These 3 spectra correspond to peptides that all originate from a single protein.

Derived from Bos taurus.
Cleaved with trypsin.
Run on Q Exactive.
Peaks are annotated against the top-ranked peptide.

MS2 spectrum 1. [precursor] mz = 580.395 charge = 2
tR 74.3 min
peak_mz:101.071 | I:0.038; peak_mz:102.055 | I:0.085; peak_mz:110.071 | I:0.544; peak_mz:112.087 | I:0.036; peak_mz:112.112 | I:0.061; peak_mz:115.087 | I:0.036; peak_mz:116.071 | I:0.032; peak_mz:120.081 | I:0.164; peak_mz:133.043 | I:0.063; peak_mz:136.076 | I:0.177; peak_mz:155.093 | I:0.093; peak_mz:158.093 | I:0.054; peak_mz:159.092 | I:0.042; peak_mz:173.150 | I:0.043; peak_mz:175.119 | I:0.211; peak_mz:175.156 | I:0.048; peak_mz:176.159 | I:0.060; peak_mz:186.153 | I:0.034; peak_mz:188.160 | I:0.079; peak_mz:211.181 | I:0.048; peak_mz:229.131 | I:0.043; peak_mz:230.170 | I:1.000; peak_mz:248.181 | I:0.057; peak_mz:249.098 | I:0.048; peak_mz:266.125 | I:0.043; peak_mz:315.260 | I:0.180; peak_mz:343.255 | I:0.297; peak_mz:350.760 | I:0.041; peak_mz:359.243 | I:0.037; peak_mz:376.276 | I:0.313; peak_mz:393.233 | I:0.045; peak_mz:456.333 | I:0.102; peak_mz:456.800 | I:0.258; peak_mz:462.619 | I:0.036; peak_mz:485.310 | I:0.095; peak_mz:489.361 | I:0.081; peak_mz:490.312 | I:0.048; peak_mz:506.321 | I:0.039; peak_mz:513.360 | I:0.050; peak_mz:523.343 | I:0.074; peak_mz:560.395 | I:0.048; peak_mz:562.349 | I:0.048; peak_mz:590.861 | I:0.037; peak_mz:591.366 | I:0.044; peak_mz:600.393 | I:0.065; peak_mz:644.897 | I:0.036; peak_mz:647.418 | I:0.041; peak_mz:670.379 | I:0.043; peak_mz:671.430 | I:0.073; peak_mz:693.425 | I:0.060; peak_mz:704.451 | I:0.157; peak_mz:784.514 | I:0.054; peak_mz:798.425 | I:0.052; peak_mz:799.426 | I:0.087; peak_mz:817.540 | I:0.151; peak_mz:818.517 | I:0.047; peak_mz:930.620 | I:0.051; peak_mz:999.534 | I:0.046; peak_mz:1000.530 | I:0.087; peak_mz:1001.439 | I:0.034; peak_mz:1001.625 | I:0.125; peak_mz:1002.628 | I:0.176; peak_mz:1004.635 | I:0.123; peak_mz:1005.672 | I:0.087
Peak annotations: intact tag at 230.170 | y1 at 376.276 | b1 at 343.255 | a1 at 315.260 | y5 at 704.451 | y6 at 817.540 | y2 at 489.361 | b5 at 671.430 | b4 at 600.393 | b6 at 784.514 | b3 at 513.360 | y3 at 560.395
Top candidate: (tmt)-LLGSALK(tmt)
Match probability: 0.99

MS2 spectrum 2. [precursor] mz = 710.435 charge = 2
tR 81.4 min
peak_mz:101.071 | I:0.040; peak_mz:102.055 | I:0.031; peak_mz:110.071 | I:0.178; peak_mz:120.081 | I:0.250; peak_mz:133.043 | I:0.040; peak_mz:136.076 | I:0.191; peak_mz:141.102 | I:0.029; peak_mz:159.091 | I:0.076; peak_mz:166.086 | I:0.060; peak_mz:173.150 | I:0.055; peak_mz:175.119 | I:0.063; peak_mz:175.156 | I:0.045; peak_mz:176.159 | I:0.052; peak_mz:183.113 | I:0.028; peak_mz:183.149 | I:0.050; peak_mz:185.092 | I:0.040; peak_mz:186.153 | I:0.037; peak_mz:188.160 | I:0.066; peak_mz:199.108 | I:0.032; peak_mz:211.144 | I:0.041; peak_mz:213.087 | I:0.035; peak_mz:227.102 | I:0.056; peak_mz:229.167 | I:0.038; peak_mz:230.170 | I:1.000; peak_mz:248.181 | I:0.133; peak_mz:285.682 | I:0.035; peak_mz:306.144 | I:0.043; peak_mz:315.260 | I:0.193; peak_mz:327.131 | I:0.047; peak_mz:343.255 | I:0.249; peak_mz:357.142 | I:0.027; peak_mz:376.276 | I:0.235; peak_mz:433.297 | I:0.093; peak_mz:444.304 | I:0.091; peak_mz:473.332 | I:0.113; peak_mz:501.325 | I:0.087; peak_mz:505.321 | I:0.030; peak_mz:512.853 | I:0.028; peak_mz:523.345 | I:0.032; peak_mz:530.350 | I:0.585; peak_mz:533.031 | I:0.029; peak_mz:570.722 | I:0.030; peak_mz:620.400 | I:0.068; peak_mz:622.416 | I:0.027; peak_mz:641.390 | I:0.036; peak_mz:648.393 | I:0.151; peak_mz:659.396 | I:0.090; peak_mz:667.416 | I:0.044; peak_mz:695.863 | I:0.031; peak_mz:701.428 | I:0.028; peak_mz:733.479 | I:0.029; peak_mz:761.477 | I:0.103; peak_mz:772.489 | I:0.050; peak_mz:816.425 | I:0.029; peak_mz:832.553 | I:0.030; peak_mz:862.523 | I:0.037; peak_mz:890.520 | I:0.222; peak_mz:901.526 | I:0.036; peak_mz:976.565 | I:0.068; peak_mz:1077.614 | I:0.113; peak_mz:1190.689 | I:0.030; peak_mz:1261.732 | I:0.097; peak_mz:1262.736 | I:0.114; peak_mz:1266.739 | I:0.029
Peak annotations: intact tag at 230.170 | y3 at 530.350 | imm. F at 120.081 | b1 at 343.255 | y1 at 376.276 | b6 at 890.520 | a1 at 315.260 | b4 at 648.393 | a3 at 473.332 | y8 at 1077.614 | b5 at 761.477 | y2 at 433.297 | b2 at 444.304 | y4 at 659.396 | b3 at 501.325 | a4 at 620.400 | y7 at 976.565 | EP internal at 227.102 | TGF internal at 306.144 | a6 at 862.523 | y4-H2O at 641.390 | EP-CO internal at 199.108 | imm. E at 102.055 | a5 at 733.479 | prec-H2O²⁺ at 701.428
Top candidate: (tmt)-ITGFLEPGK(tmt)
Match probability: 0.99

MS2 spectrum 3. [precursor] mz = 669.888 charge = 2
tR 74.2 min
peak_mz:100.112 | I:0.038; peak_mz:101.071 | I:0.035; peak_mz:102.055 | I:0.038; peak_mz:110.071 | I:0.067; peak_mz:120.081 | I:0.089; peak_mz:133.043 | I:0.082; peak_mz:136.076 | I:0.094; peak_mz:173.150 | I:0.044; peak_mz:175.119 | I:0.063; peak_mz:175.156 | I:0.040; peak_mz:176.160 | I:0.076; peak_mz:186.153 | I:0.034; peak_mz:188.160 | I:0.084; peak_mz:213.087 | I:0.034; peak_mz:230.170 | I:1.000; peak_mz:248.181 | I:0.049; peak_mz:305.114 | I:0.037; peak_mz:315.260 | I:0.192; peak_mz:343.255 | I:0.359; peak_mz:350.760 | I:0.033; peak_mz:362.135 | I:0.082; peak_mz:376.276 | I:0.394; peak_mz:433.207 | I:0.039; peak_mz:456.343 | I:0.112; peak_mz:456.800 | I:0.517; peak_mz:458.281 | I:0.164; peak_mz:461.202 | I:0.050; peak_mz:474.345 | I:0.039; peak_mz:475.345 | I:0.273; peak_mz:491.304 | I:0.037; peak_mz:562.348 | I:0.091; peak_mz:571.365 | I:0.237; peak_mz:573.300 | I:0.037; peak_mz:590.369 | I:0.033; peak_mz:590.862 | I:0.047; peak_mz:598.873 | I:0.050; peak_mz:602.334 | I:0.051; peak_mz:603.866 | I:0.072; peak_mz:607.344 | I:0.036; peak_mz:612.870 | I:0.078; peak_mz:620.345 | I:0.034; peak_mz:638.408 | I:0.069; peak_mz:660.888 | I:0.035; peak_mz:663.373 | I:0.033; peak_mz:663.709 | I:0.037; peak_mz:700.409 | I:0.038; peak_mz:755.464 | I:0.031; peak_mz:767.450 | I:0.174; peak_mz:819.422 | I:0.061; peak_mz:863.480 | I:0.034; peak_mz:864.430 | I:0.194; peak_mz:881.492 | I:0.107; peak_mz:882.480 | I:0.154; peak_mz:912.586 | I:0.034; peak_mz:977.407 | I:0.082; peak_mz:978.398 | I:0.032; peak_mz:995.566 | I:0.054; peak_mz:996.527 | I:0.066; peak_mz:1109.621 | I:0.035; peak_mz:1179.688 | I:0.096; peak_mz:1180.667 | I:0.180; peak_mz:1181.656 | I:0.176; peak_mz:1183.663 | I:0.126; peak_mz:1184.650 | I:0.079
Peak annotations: intact tag at 230.170 | y1 at 376.276 | b1 at 343.255 | y2 at 475.345 | b6 at 864.430 | a1 at 315.260 | b2 at 458.281 | y6 at 881.492 | imm. F at 120.081 | y7 at 996.527 | b4 at 602.334 | prec-H2O²⁺ at 660.888 | y6-H2O at 863.480 | y3 at 590.369
Top candidate: (tmt)-LDGSFDVK(tmt)
Match probability: 0.99

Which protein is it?
Lipopolysaccharide-binding protein (LBP, Q2TBI0).

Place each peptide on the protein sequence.
LLGSALK (88-94), LDGSFDVK (125-132), ITGFLEPGK (398-406).

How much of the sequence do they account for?
24 of 481 amino acid residues (5%).